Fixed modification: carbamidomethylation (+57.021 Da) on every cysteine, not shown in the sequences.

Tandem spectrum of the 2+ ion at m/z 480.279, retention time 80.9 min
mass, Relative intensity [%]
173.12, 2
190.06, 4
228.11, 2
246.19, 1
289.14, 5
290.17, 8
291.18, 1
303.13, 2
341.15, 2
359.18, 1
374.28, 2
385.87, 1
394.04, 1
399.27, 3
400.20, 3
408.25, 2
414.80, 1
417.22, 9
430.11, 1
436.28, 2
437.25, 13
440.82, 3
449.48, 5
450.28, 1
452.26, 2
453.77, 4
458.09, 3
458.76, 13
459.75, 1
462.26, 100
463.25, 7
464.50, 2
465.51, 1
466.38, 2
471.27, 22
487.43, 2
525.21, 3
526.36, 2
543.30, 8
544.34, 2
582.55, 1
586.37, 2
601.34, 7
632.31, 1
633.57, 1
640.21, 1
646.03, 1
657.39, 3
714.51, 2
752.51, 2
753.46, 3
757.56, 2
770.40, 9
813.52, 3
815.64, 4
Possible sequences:
* (+43.01)-TTLNINIK 65%
* TTLNINIK(+43.01) 25%
The peaks do not settle the modification site.
Protein: Oligopeptide-binding protein OppA (oppA, P24141)
Location: 40-47
Annotated peaks (top candidate):
374.28 y3
487.43 y4
601.34 y5
714.51 y6
815.64 y7
586.37 b5
813.52 b7
228.11 b2-H2O
341.15 b3-H2O
471.27 parent-H2O 2+

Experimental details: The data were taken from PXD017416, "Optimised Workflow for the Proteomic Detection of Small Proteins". The sample derives from Bacillus subtilis subsp. subtilis str. 168. Recorded for this sample: strain: 168 trp+; material: cells; extract: Lys-C digest; method: LTQ Orbitrap Elite, CID. Method used for fragmentation: CID. Fragments were measured at unit resolution, so match them within 0.5 m/z.